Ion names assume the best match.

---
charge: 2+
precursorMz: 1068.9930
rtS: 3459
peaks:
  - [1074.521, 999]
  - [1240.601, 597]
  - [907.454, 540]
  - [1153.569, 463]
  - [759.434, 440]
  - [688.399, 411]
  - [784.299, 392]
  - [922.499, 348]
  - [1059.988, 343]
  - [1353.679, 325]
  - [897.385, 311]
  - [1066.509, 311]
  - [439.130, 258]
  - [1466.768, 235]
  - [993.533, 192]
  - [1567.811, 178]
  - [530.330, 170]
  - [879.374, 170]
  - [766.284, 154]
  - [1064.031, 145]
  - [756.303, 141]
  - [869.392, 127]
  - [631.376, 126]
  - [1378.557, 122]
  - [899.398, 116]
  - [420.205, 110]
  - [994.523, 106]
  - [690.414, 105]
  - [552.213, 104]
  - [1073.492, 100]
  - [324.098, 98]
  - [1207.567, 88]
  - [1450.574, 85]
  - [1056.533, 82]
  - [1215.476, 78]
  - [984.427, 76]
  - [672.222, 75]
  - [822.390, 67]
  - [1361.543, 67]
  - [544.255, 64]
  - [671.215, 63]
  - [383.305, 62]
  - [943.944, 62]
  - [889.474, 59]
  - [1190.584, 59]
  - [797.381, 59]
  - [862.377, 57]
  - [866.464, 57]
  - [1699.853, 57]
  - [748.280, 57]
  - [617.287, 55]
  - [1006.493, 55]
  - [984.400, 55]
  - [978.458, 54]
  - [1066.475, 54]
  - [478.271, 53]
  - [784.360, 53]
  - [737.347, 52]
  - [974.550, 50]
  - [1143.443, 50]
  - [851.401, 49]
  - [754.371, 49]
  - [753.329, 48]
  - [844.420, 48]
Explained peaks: y5 = 530.330; y6 +T = 631.376; y7 +G = 688.399; y8 +A = 759.434; y9 +Y = 922.499; y10 +A = 993.533; y11 +C(cam) = 1153.569; y12 +S = 1240.601; y13 +L = 1353.679; y14 +L = 1466.768; y15 +T = 1567.811; y17 2+ +DM = 907.454; b2 +YC(cam) = 324.098; b3 +D = 439.130; b5 +MT = 671.215; b6 +L = 784.299; b7 +L = 897.385; b8 +S = 984.427; b10 +C(cam)A = 1215.476; b11 +Y = 1378.557; y18-H2O 2+ = 978.458; b6-H2O = 766.284; b7-H2O = 879.374; a6 = 756.303; a7 = 869.392; prec-H2O 2+ = 1059.988
Possible sequences:
- YC(cam)DMTLLSC(cam)AYAGTGNVLK 0.99
Mods: carbamidomethylation on C2 and carbamidomethylation on C9
Molecular formula: C91H145N23O30S3
Calculated mass: 2135.9690 Da
Matched intensity: 63%
Bonds covered: 13 of 18
Order not shown by the fragments: Y1-C2, G15-K19

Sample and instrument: The sample analysed here came from Arabidopsis thaliana. Sample conditions: extract: IgG bead affinity purification, in-gel tryptic digest. Digestion was done with trypsin. The experiment used maXis as its mass spectrometer.